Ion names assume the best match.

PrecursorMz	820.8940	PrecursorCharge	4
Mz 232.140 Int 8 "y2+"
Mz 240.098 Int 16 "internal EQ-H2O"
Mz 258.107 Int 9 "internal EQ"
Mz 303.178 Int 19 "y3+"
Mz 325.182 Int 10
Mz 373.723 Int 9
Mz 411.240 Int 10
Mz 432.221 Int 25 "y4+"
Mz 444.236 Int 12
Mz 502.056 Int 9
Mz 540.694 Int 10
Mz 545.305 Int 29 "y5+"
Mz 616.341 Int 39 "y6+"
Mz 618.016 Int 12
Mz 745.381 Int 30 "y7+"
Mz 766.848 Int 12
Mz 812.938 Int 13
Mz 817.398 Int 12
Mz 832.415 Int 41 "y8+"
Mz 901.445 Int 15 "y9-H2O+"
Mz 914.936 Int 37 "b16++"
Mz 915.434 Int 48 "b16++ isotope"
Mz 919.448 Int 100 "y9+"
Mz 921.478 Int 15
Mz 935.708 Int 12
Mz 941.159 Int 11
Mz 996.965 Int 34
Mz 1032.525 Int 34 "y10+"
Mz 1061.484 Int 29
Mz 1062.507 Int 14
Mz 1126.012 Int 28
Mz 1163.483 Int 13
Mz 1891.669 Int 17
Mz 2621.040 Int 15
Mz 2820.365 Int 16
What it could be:
1. AKVEDFPLC[Methylthio]VHLVSDEYEQLSSEALEAGR, 90%
Monoisotopic mass: 3279.5428 Da
Precursor mass error: +1.3 ppm
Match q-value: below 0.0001
From protein: Large ribosomal subunit protein uL16 (LOC103508448, A0A3Q0IWT8)
Residues: 47-75
Protein's organism: Diaphorina citri
Order not fixed by the main ion series: A1-E16, Y17-Q19, G28-R29

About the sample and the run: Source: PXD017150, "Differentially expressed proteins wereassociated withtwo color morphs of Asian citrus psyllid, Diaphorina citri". Origin (species): Diaphorina citri. The digesting enzyme was trypsin. Instrument of acquisition: Q Exactive.